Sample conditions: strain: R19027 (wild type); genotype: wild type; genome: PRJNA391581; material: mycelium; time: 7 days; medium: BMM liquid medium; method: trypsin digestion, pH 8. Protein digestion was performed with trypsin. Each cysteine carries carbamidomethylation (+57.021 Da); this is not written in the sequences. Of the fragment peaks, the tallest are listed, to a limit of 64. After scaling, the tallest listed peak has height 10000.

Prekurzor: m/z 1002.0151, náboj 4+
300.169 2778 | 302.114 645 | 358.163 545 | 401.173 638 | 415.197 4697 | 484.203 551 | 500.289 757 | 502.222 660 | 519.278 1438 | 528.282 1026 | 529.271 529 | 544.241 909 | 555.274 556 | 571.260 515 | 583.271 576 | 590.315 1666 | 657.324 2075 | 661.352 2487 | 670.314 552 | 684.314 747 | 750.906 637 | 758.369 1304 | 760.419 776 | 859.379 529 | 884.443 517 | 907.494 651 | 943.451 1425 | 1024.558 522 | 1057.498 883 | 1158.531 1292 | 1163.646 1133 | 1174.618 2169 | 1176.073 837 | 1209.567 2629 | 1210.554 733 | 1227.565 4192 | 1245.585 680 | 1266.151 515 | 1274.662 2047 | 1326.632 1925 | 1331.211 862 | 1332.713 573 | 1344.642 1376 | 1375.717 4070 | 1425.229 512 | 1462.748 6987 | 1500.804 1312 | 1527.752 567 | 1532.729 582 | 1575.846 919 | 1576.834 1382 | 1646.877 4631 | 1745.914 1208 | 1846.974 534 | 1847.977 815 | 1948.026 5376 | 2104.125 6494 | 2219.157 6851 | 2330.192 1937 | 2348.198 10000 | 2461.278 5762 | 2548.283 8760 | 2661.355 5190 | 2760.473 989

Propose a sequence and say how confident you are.
LWDIETGQNTSVLSIEDGVTTVAISPDKQFVAAGSLDK
Match probability: 99%

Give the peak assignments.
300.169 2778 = b2 | 302.114 645 = internal WD | 358.163 545 = internal DIE | 401.173 638 = ? | 415.197 4697 = b3 | 484.203 551 = ? | 500.289 757 = a4 | 502.222 660 = ? | 519.278 1438 = y5 | 528.282 1026 = b4 | 529.271 529 = ? | 544.241 909 = internal WDIE | 555.274 556 = ? | 571.260 515 = ? | 583.271 576 = ? | 590.315 1666 = y6 | 657.324 2075 = b5 | 661.352 2487 = y7 | 670.314 552 = ? | 684.314 747 = ? | 750.906 637 = ? | 758.369 1304 = b6 | 760.419 776 = y8 | 859.379 529 = ? | 884.443 517 = ? | 907.494 651 = y9 | 943.451 1425 = b8 | 1024.558 522 = ? | 1057.498 883 = b9 | 1158.531 1292 = b10 | 1163.646 1133 = y11 | 1174.618 2169 = y23++ | 1176.073 837 = ? | 1209.567 2629 = ? | 1210.554 733 = ? | 1227.565 4192 = b11-H2O | 1245.585 680 = b11 | 1266.151 515 = y25-NH3++ | 1274.662 2047 = y25++ | 1326.632 1925 = b12-H2O | 1331.211 862 = y26++ | 1332.713 573 = ? | 1344.642 1376 = b12 | 1375.717 4070 = y13 | 1425.229 512 = ? | 1462.748 6987 = y14 | 1500.804 1312 = ? | 1527.752 567 = b14-NH3 | 1532.729 582 = ? | 1575.846 919 = y15 | 1576.834 1382 = ? | 1646.877 4631 = y16 | 1745.914 1208 = y17 | 1846.974 534 = y18 | 1847.977 815 = y18 M+1 | 1948.026 5376 = y19 | 2104.125 6494 = y21 | 2219.157 6851 = y22 | 2330.192 1937 = y23-H2O | 2348.198 10000 = y23 | 2461.278 5762 = y24 | 2548.283 8760 = y25 | 2661.355 5190 = y26 | 2760.473 989 = y27

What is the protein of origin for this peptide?
Transcriptional repressor Tup1 N-terminal domain-containing protein (SMACR_07111, A0A8S8ZQ94), residues 415 to 452.